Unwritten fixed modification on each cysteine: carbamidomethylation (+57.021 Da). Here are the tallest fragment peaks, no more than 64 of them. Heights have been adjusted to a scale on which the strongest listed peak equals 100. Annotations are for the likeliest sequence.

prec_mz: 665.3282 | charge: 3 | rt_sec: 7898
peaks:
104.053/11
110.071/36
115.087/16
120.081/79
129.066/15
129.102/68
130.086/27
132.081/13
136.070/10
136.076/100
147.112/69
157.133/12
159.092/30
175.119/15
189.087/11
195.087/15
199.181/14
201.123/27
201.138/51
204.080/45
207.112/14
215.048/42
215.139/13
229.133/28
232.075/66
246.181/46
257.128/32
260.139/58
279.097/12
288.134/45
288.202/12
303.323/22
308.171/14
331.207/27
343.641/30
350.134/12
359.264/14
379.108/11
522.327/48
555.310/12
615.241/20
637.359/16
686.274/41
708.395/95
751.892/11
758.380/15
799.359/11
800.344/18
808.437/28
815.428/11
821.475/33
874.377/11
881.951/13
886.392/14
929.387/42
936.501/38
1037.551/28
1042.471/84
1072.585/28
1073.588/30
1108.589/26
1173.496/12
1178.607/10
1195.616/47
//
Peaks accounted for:
ion	m/z
Imm-M	104.05
Imm-H	110.07
y1-H2O	129.10
y1-NH3	130.09
Imm-Y	136.08
y1	147.11
int GH	195.09
int LS	201.12
a2	204.08
b2	232.08
y2	246.18
int DY	279.10
int IGH	308.17
b6^2+	343.64
int ADY	350.13
y3	359.26
b3	379.11
y4	522.33
y5	637.36
b6	686.27
y6	708.40
y14^2+	751.89
b7	799.36
y15^2+	808.44
y7	821.48
y16^2+	881.95
b8	886.39
y8	936.50
y9	1037.55
y10	1108.59
b11	1173.50
y11	1195.62
ID: ACM(ox)IGHLSATDLADYLVK
How sure: 0.99
Could also be: none found
Modifications: oxidation on M3; Elemental formula: C86H140N22O28S2; Precursor mass error: -1.1 ppm; Share of listed intensity explained: 56%; Cleavages seen: 15 of 17; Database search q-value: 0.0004; Residues whose order the peaks leave open: A1-C2, G5-H6

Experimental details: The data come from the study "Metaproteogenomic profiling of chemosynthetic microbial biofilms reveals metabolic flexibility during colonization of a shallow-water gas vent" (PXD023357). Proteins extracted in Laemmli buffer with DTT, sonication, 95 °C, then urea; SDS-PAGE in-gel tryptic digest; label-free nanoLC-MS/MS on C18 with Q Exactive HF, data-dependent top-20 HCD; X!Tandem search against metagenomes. Recorded for this sample: organism: microbial mat metagenome (Epsilon- and Gammaproteobacteria); material: filamentous microbial biofilm; setting: shallow-water marine gas vent, about 3 m depth; extract: total protein, Laemmli buffer and urea, in-gel trypsin digest; method: label-free nanoLC-MS/MS, C18, Q Exactive HF, data-dependent acquisition. The proteins underwent trypsin digestion.